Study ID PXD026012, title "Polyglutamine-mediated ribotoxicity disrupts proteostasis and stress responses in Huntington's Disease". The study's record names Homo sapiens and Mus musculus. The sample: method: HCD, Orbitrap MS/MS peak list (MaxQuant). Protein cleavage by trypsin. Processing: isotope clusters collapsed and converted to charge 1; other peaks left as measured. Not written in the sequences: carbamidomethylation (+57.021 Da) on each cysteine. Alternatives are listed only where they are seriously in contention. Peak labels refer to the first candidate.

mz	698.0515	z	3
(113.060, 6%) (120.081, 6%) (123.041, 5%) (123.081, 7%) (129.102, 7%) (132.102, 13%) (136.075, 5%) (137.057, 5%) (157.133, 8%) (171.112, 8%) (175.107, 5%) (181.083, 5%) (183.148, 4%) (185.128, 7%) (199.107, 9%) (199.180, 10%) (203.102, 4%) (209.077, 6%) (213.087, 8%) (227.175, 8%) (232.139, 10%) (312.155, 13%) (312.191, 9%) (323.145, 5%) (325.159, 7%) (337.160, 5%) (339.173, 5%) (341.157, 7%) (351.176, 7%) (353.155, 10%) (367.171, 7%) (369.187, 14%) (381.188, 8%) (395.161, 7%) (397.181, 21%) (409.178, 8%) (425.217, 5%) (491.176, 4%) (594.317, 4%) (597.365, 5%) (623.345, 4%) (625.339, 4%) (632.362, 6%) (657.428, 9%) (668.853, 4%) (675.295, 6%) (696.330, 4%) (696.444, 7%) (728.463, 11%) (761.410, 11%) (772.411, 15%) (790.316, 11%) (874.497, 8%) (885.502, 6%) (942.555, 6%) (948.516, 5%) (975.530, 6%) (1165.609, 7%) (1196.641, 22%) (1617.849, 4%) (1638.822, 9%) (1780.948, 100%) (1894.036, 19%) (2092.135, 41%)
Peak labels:
171.11	a2
199.11	b2
232.14	y2
312.19	b3
594.32	y15+++
1780.95	y15
1894.04	y16
2092.14	prec
Best hit: TPLPNIDRELQELLIDGR [about even]